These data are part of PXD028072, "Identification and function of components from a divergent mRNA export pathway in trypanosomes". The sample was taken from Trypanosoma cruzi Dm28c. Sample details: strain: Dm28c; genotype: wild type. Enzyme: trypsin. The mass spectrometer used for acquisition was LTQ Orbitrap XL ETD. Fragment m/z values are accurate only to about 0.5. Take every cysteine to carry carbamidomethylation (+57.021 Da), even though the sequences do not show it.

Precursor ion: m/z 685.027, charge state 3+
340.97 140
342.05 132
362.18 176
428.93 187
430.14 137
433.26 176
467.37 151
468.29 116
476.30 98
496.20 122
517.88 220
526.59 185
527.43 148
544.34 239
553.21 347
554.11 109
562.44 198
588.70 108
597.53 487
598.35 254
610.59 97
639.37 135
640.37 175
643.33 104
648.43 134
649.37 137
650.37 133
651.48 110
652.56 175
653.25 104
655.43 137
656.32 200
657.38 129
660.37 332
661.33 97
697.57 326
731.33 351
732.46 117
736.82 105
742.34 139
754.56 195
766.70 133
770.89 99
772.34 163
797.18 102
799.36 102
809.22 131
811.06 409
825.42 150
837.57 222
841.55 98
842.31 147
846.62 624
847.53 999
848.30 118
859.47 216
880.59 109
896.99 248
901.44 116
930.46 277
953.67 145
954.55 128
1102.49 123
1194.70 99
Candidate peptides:
- AREPPAETVTAAQANIATNK: confident
PTMs: none | Bonds covered: 9 of 19 | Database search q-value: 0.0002 | Species: Trypanosoma cruzi | Observed mass: 2052.059 Da
Fragment annotation:
| m/z | ion |
|---|---|
| 362.18 | y3 |
| 433.26 | y4 |
| 660.37 | y6 |
| 731.33 | y7 |
| 859.47 | y8 |
| 930.46 | y9 |
| 1102.49 | y11 |
| 476.30 | b9^2+ |
| 562.44 | b11^2+ |
| 597.53 | b12^2+ |
| 697.57 | b14^2+ |
| 754.56 | b15^2+ |
| 811.06 | b16^2+ |
| 846.62 | b17^2+ |
| 896.99 | b18^2+ |
| 517.88 | b10-H2O^2+ |
| 553.21 | b11-H2O^2+ |
| 837.57 | b17-H2O^2+ |
| 661.33 | y6 iso1 |
| 732.46 | y7 iso1 |